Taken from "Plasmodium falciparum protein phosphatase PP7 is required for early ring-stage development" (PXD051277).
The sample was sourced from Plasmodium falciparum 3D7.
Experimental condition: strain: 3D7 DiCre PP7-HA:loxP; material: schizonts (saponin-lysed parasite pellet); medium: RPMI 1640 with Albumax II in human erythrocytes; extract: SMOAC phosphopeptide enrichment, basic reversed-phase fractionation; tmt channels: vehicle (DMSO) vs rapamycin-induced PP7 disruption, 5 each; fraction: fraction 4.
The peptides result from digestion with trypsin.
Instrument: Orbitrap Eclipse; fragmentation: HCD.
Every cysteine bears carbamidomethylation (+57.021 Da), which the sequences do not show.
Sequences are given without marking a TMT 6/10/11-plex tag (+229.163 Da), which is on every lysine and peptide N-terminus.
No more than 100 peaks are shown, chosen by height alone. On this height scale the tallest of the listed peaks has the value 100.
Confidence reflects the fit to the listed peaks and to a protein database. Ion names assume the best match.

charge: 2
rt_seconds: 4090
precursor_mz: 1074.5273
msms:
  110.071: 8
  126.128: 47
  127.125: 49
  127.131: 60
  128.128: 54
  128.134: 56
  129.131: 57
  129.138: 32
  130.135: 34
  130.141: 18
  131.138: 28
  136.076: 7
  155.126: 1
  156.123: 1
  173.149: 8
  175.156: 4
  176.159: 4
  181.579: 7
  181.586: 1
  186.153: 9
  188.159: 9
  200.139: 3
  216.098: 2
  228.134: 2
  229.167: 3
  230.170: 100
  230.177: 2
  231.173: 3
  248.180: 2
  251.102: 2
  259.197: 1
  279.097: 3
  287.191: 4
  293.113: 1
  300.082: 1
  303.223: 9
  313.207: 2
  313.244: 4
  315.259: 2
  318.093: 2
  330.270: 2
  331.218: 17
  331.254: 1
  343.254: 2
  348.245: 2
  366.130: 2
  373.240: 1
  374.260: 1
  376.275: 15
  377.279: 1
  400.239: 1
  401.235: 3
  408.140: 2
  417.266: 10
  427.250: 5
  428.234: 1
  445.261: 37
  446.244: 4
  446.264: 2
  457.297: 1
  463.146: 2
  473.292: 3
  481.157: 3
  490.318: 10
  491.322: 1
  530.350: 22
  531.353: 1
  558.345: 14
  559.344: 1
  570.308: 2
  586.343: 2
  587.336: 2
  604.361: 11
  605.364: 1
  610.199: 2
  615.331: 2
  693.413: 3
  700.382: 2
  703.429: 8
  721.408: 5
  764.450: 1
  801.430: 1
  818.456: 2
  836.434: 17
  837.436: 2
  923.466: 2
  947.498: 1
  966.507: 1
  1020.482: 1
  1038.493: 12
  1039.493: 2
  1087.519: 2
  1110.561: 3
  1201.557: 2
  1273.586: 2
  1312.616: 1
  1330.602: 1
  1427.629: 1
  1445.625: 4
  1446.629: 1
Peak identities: y1 +K = 376.275 | y2 +N = 490.318 | y3 +N = 604.361 | y4 +V = 703.429 | y5 +D = 818.456 | y6 +E = 947.498 | y7 +Y = 1110.561 | y9 +SD = 1312.616 | b1 +T = 331.218 | b2 +N = 445.261 | b3 +I = 558.345 | b4 +Y = 721.408 | b5 +D = 836.434 | b6 +S = 923.466 | b7 +D = 1038.493 | b8 +Y = 1201.557 | b9 +E = 1330.602 | b10 +D = 1445.625 | y2-NH3 = 473.292 | y3-NH3 = 587.336 | y5-NH3 = 801.430 | b2-H2O = 427.250 | b2-NH3 = 428.234 | b7-H2O = 1020.482 | a1 = 303.223 | a2 = 417.266 | a3 = 530.350 | a4 = 693.413 | internal-NI-CO = 200.139 | internal-NI = 228.134 | internal-YD-CO = 251.102 | internal-YD = 279.097 | internal-YE = 293.113 | internal-DSD-H2O = 300.082 | internal-DSD = 318.093 | internal-YDS = 366.130 | internal-DYE = 408.140 | internal-YDSD = 481.157 | Y immonium = 136.076 | whole tag = 230.170 | reporter = 126.128 | reporter = 127.125 | reporter = 127.131 | reporter = 128.128 | reporter = 128.134 | reporter = 129.131 | reporter = 129.138 | reporter = 130.135 | reporter = 130.141 | reporter = 131.138 | whole tag M+1 = 231.173 | y1 M+1 = 377.279 | b2 M+1 = 446.264 | y2 M+1 = 491.322 | a3 M+1 = 531.353 | b3 M+1 = 559.344 | y3 M+1 = 605.364 | b5 M+1 = 837.436 | b7 M+1 = 1039.493 | b10 M+1 = 1446.629
Top candidate: TNIYDSDYEDVNNK 99%
Formula: C87[13C]8H144N20[15N]2O34
Theoretical neutral mass: 2147.0424 Da
Cleavages seen: 13 of 13
From protein: Erythrocyte binding antigen-140 (PF3D7_1301600, Q76NM5)
Position in protein: 55-68
Precursor neutral mass: 2147.040 Da